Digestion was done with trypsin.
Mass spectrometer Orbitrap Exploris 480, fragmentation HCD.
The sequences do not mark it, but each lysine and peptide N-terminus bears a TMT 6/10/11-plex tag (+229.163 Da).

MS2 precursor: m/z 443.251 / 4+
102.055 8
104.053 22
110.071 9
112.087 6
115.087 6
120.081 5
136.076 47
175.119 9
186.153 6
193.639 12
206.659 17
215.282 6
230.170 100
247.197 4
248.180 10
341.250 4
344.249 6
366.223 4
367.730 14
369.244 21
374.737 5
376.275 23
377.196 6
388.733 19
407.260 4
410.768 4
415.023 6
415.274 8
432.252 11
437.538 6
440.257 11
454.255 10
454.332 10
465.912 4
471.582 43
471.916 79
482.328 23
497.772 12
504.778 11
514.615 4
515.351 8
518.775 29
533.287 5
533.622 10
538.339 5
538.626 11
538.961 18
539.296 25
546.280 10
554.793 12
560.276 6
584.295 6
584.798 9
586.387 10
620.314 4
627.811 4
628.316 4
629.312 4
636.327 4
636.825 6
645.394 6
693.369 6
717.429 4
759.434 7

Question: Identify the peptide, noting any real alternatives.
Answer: RIYNMEMARK
Conf.: high, 99%

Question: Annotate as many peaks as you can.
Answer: 230.170 is whole tag | 136.076 is imm(Y) | 518.775 is b6^2 | 376.275 is y1 | 482.328 is b2-NH3 | 104.053 is imm(M) | 388.733 is b4^2 | 367.730 is y4^2 | 554.793 is y7^2 | 497.772 is y6^2 | 193.639 is b1^2 | 432.252 is y5^2 | 454.255 is b5^2 | 546.280 is y7-NH3^2 | 586.387 is y3-NH3 | 584.798 is b7^2 iso1 | 515.351 is y2-NH3 | 102.055 is imm(E) | 759.434 is b4-NH3 | 584.295 is b7^2 | 112.087 is imm(R-NH3) | 645.394 is b3-NH3 | 636.825 is y8^2 iso1 | 717.429 is y4-NH3 | 636.327 is y8^2 | 628.316 is y8-NH3^2 iso1 | 627.811 is y8-NH3^2